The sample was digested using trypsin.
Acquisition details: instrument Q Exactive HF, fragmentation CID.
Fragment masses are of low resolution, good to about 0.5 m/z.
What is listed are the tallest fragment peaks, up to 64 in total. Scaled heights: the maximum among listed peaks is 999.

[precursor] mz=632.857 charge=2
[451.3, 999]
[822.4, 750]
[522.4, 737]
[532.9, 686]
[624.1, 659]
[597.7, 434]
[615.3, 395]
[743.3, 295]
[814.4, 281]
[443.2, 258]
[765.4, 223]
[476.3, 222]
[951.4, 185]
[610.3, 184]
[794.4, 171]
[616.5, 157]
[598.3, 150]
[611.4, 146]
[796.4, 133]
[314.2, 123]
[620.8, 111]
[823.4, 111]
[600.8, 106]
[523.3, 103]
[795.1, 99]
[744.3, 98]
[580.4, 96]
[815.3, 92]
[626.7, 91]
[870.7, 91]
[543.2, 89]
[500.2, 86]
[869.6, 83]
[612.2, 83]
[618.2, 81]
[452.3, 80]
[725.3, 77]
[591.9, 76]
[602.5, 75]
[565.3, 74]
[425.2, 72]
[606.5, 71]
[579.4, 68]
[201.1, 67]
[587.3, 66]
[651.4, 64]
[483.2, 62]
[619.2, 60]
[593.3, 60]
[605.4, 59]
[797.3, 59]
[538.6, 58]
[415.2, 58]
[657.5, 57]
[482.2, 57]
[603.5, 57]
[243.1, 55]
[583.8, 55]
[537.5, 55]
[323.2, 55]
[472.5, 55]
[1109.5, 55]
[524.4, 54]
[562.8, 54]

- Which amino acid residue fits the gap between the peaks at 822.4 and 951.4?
  That is a gap of 129.0, so it matches glutamate (E) (residue mass 129.0).

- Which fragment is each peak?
  y1 451.3; y2 522.4; y4 765.4; y5 822.4; y6 951.4; y6(2+) 476.3; y7(2+) 532.9; b2 201.1; b3 314.2; b4 443.2; b5 500.2; b7 743.3; b8 814.4; y8-H2O(2+) 580.4; b4-H2O 425.2; b5-H2O 482.2; b5-NH3 483.2; b6-H2O 610.3; b7-H2O 725.3; b8-H2O 796.4; a4 415.2; precursor-H2O(2+) 624.1; y1 isotope 452.3; y2 isotope 523.3; b7 isotope 744.3; b8 isotope 815.3; y5 isotope 823.4

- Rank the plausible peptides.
  SLLEGQDAK[TMTpro]
Certainty: 99%

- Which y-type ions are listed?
  y1, y2, y4, y5, y6 and y7.

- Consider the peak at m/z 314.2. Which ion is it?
  At m/z 314.2 the ion is b3, which denotes the first 3 residues (SLL), charge 1+.

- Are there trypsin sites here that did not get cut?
  There are none.